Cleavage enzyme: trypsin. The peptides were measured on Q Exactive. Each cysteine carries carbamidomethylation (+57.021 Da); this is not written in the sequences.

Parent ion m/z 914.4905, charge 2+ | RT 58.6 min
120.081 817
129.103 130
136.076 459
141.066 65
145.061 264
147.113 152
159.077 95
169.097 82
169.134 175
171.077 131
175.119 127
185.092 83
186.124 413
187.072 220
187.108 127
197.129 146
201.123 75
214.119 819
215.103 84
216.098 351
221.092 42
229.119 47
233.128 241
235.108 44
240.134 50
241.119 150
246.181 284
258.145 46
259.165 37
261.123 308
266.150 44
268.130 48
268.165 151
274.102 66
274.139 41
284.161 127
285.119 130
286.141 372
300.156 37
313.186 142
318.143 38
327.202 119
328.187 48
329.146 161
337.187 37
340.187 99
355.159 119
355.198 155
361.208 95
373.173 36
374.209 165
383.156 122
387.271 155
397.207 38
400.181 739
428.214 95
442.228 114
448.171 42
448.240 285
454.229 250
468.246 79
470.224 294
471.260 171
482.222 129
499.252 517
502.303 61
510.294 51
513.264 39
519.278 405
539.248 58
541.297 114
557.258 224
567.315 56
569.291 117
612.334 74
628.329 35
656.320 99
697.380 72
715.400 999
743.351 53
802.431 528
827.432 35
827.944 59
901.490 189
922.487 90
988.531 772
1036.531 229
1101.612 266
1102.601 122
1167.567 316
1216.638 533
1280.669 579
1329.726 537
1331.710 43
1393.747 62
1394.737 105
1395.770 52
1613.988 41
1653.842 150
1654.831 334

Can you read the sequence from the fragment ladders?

Precursor record: m/z 914.4905 | charge 2+ | neutral mass 1826.966 Da.

y series, C-terminal residue first, counted from water plus a proton (19.018):
y1 147.113: +128.095 = K
y2 246.181: +99.068 = V
y3 361.208: +115.027 = D
y4 448.240: +87.032 = S
y5 519.278: +71.038 = A
y7 715.400: +196.122 = a gap, perhaps P + V
y8 802.431: +87.031 = S
y9 901.490: +99.059 = V
y10 988.531: +87.041 = S
y11 1101.612: +113.081 = L/I
y12 1216.638: +115.026 = D
y13 1329.726: +113.088 = L/I
What is left from the last y ion to MH+: 498.25 = a gap, not read here

From a start of one proton (1.007), the b ions read from the N-terminal end:
b ion 187.072: +186.065 = a gap, perhaps W, or A + D, or E + G
b ion 286.141: +99.069 = V
b ion 400.181: +114.040 = N
b ion 499.252: +99.071 = V
b ion 612.334: +113.082 = L/I

What the steps support is <gap 186.065>VNVLDLSVS<gap 196.122>ASDVK; they leave the rest open. Leu and Ile weigh the same, so both are written L.

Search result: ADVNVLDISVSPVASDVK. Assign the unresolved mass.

186.065 = AD (calculated 186.064)
196.122 = PV (calculated 196.121)
Whole peptide: calculated 1826.963 Da, measured 1826.966.

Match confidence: secure, 99%
Explained peaks: 129.10 y1-18, 147.11 y1, 159.08 a2, 187.07 b2, 246.18 y2, 258.15 a3, 266.15 int VSP-18, 268.13 b3-18, 268.17 int PVA, 274.10 int ASD, 274.14 int SVS, 284.16 int VSP, 286.14 b3, 313.19 int VNV, 327.20 int NVL, 328.19 int VLD, 329.15 int DVN, 355.20 int SPVA, 361.21 y3, 373.17 int VASD, 383.16 b4-17, 400.18 b4, 428.21 int DVNV, 442.23 int NVLD, 448.24 y4, 470.22 int PVASD, 482.22 b5-17, 499.25 b5, 519.28 y5, 569.29 int PVASDV, 612.33 b6, 697.38 y7-18, 715.40 y7, 802.43 y8, 901.49 y9, 988.53 y10, 1101.61 y11, 1216.64 y12, 1329.73 y13
Likely also present: SGAFSAGGYDGDPYILMNYKEDVIR/3 at m/z 913.43, with 145.06 b2, 175.12 y1, 216.10 b3, 387.27 y3, 1280.67 y10, 1393.75 y11